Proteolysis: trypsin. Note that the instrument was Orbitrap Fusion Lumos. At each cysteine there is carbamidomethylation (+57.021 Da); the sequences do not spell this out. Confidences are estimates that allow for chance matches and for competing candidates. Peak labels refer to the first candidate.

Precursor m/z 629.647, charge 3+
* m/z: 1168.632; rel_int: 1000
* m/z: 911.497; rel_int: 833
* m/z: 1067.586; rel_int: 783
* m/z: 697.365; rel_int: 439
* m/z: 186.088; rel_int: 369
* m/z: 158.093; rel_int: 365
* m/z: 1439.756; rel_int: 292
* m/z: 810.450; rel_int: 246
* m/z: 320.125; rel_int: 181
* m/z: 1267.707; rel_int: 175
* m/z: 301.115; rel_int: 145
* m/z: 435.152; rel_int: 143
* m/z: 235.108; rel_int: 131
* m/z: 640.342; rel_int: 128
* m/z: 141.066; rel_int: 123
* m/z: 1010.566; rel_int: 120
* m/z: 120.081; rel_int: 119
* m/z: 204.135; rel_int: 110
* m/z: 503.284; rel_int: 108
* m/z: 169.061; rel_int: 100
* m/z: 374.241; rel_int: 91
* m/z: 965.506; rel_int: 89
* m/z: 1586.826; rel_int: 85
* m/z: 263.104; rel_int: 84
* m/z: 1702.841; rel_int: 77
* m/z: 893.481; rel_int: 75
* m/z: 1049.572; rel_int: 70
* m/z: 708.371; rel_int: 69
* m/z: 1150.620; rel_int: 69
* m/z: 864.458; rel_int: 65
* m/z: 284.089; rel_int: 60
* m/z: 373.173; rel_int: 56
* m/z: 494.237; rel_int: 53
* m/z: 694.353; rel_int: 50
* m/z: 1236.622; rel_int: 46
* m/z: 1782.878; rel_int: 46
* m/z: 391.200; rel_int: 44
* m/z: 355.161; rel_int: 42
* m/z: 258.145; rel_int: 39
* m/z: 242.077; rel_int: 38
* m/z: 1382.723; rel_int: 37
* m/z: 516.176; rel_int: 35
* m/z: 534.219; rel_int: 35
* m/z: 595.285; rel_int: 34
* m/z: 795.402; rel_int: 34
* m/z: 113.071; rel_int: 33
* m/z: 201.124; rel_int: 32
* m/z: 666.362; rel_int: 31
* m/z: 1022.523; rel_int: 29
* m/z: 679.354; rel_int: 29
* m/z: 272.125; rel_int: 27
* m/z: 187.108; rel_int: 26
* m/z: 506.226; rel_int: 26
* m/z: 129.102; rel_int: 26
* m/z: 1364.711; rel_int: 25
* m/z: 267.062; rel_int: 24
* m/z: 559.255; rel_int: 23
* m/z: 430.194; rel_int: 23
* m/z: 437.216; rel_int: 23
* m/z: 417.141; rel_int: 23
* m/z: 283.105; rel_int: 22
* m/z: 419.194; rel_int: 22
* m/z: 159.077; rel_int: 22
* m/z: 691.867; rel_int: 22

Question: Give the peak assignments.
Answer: 204.14 [y2 +GK], 374.24 [y4 +GI], 503.28 [y5 +E], 640.34 [y6 +H], 697.37 [y7 +G], 810.45 [y8 +L], 911.50 [y9 +T], 1010.57 [y10 +V], 1067.59 [y11 +G], 1168.63 [y12 +T], 1267.71 [y13 +V], 1382.72 [y14 +D], 691.87 [y14++], 1439.76 [y15 +G], 1586.83 [y16 +F], 186.09 [b2 +NA], 301.12 [b3 +D], 129.10 [y1-H2O], 187.11 [y2-NH3], 679.35 [y7-H2O], 893.48 [y9-H2O], 1049.57 [y11-H2O], 1150.62 [y12-H2O], 1364.71 [y14-H2O], 169.06 [b2-NH3], 283.11 [b3-H2O], 284.09 [b3-NH3], 158.09 [a2], 141.07 [TG-H2O internal], 159.08 [TG internal], 201.12 [VT internal], 235.11 [DF-CO internal], 258.15 [VTG internal], 263.10 [DF internal], 272.13 [GDV internal], 320.13 [DFG internal], 373.17 [GDVT internal], 419.19 [FGDV internal], 435.15 [DFGD internal], 437.22 [LGHE internal], 120.08 [immonium F]

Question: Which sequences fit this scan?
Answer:
1) NADFGDVTGVTLGHEGIGK	0.99